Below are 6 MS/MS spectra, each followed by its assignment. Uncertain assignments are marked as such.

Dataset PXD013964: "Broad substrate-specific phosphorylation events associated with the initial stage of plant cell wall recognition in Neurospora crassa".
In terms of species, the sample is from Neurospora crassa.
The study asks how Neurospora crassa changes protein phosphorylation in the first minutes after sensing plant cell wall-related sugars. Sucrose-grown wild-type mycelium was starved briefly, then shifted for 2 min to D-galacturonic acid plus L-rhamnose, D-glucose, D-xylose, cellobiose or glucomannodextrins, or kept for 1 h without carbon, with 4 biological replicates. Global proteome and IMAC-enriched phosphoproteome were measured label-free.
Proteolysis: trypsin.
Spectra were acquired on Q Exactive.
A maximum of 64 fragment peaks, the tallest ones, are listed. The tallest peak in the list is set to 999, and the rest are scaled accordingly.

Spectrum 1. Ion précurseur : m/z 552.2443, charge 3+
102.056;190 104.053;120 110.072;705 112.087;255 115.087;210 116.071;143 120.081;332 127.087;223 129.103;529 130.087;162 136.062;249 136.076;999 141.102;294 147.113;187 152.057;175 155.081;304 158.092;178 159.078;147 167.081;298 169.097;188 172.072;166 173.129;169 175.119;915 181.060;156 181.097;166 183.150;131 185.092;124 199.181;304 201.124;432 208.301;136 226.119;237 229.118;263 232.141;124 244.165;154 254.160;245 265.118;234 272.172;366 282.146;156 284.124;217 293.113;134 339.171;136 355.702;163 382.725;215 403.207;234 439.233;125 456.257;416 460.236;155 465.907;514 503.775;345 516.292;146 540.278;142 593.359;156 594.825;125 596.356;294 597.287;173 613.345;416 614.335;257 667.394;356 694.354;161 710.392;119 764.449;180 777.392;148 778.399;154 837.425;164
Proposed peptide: VEYEEGGT(+79.97)PPLGNGR (moderate) / VEY(+79.97)EEGGTPPLGNGR (very weak)
Localization is not certain.
From protein: Uncharacterized protein (NCU00420, U9WH02)
What each peak is (top candidate):
y1: 175.119
y2: 232.141
y4: 403.207
y5: 516.292
y6: 613.345
y7: 710.392
y7(2+): 355.702
b2: 229.118
y1-17: 158.092
a2: 201.124
int PLGNG: 439.233
Imm-E: 102.056
Imm-R-17: 112.087
Imm-Y: 136.076

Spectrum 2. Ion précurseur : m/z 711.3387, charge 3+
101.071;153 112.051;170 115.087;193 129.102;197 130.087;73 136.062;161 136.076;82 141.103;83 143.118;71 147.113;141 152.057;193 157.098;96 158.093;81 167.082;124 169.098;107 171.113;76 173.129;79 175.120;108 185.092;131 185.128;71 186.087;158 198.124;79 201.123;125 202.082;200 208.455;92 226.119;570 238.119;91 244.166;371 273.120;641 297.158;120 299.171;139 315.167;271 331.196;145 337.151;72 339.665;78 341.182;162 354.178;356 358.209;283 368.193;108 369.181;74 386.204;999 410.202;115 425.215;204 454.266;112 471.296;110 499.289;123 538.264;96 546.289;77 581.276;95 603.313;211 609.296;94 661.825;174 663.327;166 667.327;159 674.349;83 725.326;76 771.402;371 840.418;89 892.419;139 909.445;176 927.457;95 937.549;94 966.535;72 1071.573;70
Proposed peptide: ISNAIPSPQQASS(+79.97)PAGSQSPK (moderate) / ISNAIPSPQQAS(+79.97)SPAGSQSPK (very weak)
Localization is not certain.
From protein: phosphoserine phosphatase (NCU02004, Q7SFM8)
What each peak is (top candidate):
y1: 147.113
y2: 244.166
y3: 331.196
y5: 546.289
y6: 603.313
y7: 674.349
y8: 771.402
y14(2+): 725.326
b2: 201.123
b3: 315.167
b4: 386.204
b5: 499.289
y1-18: 129.102
y1-17: 130.087
y3-18(2+): 157.098
y9-98: 840.418
y10-98: 927.457
b3-18: 297.158
b4-18: 368.193
b4-17: 369.181
a2: 173.129
a4: 358.209
a5: 471.296
int PAG: 226.119
int SNA: 273.120
int NAI: 299.171
int PQQ: 354.178
int PSPQ: 410.202
int PQQA: 425.215
int PSPQQ: 538.264
int PSPQQA: 609.296
Imm-Q: 101.071

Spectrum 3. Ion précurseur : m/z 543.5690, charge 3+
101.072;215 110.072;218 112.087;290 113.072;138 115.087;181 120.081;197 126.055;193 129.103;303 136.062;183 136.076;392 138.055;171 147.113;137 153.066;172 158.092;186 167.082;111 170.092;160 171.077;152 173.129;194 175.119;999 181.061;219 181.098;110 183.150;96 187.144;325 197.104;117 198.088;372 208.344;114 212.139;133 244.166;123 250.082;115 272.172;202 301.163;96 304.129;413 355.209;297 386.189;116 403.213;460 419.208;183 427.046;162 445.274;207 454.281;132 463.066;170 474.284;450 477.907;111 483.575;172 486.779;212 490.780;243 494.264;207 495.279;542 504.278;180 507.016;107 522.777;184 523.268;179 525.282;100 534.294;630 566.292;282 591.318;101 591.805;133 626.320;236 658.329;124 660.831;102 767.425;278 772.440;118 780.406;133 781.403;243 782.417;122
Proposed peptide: QS(+79.97)SDSGRPM(+15.99)AIPMR (weak) / QSS(+79.97)DSGRPM(+15.99)AIPMR (very weak)
Localization is not certain.
From protein: non-specific serine/threonine protein kinase (stk-10, V5IQP2)
What each peak is (top candidate):
y1: 175.119
y3: 403.213
y8(2+): 494.264
y9(2+): 522.777
y10(2+): 566.292
y1-17: 158.092
y3-17: 386.189
y7-64: 767.425
y9-64(2+): 490.780
y10-64(2+): 534.294
b2-98: 198.088
a1: 101.072
int SGR: 301.163
Imm-R-17: 112.087

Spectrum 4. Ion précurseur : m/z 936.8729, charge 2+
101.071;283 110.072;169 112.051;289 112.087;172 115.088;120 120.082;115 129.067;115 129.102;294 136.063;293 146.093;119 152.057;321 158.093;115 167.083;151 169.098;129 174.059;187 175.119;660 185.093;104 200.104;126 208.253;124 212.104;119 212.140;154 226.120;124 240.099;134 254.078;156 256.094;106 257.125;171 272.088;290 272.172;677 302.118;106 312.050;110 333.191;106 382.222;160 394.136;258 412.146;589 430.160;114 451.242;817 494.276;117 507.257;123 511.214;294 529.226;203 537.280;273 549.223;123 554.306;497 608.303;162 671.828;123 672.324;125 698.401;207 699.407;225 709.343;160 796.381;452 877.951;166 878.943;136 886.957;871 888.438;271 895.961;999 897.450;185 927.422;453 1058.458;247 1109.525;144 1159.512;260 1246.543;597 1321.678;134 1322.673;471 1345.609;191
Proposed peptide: S(+79.97)SDGTVSTMMSTTSSTGR (weak) / SS(+79.97)DGTVSTMMSTTSSTGR (very weak) / SSDGT(+79.97)VSTMMSTTSSTGR (very weak)
Localization is not certain.
From protein: Rho1 (rho-4, V5IP74)
What each peak is (top candidate):
y1: 175.119
y3: 333.191
y5: 507.257
y6: 608.303
y7: 709.343
y8: 796.381
y9: 927.422
y10: 1058.458
y11: 1159.512
y12: 1246.543
y13: 1345.609
y1-17: 158.093
b3-98: 272.088
b5-98: 430.160
b6-98: 529.226
Imm-R-17: 112.087

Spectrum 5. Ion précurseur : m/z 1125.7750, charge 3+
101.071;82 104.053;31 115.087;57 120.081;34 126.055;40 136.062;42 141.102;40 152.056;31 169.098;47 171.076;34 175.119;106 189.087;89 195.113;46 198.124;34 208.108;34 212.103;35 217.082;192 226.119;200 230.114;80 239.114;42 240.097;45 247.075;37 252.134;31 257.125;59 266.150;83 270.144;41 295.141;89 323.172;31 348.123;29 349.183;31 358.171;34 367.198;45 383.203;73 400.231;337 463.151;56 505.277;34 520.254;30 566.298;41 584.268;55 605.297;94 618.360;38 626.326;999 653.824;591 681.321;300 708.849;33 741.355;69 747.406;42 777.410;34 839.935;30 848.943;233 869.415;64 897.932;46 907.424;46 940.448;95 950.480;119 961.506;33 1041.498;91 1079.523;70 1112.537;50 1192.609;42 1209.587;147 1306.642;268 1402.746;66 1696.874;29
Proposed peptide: SEMDFDS(+79.97)DEDDTTGSTQQPPATAQDPEPQR (very weak) / SEMDFDSDEDDTTGS(+79.97)TQQPPATAQDPEPQR (very weak) / SEMDFDSDEDDTTGST(+79.97)QQPPATAQDPEPQR (very weak) / SEMDFDSDEDDT(+79.97)TGSTQQPPATAQDPEPQR (very weak)
Localization is not certain.
What each peak is (top candidate):
y1: 175.119
y3: 400.231
y5: 626.326
y6: 741.355
y7: 869.415
y8: 940.448
y9: 1041.498
y10: 1112.537
y11: 1209.587
y11(2+): 605.297
y12: 1306.642
y12(2+): 653.824
b2: 217.082
b3: 348.123
b4: 463.151
y3-17: 383.203
y13-18(2+): 708.849
a2: 189.087
int PA-28: 141.102
int PA: 169.098
int PP: 195.113
int QP-28: 198.124
int TQ-18: 212.103
int QP: 226.119
int TQ: 230.114
int MD: 247.075
int PAT-18: 252.134
int QQ: 257.125
int PPA: 266.150
int PAT: 270.144
int QPP: 323.172
int TQQ: 358.171
int PPAT: 367.198
int PPATAQ: 566.298
int PATAQD: 584.268
Imm-Q: 101.071
Imm-M: 104.053
Imm-F: 120.081

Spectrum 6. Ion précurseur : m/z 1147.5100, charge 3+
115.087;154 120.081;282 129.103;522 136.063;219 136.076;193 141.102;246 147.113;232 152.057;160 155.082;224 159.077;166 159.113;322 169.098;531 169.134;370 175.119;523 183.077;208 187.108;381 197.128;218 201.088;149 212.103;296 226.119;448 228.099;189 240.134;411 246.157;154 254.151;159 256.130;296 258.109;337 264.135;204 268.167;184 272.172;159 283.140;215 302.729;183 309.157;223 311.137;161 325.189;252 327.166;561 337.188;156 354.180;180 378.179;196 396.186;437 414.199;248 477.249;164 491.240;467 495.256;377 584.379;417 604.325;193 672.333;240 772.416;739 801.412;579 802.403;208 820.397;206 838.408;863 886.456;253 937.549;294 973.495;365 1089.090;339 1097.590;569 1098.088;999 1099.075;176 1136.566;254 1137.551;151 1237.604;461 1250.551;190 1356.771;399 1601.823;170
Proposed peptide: SVS(+79.97)ASVGPVAEGDESADNSPPGLTYSNPAINMAR (very weak) / S(+79.97)VSASVGPVAEGDESADNSPPGLTYSNPAINMAR (very weak) / SVSAS(+79.97)VGPVAEGDESADNSPPGLTYSNPAINMAR (very weak) / SVSASVGPVAEGDESADNS(+79.97)PPGLTYSNPAINMAR (very weak)
Localization is not certain.
From protein: Transcription factor MST12 (pp-1, Q1K623)
What each peak is (top candidate):
y1: 175.119
y2: 246.157
y4: 491.240
y5: 604.325
y7: 772.416
y8: 886.456
y9: 973.495
y10: 1136.566
y11: 1237.604
y15: 1601.823
y15(2+): 801.412
b2: 187.108
b2-18: 169.098
b3-98: 256.130
b4-98: 327.166
b5-98: 414.199
a2: 159.113
int VGP: 254.151
int AEG: 258.109
int PVA: 268.167
int NPA: 283.140
int GPVA: 325.189
int NSPP: 396.186
Imm-Y: 136.076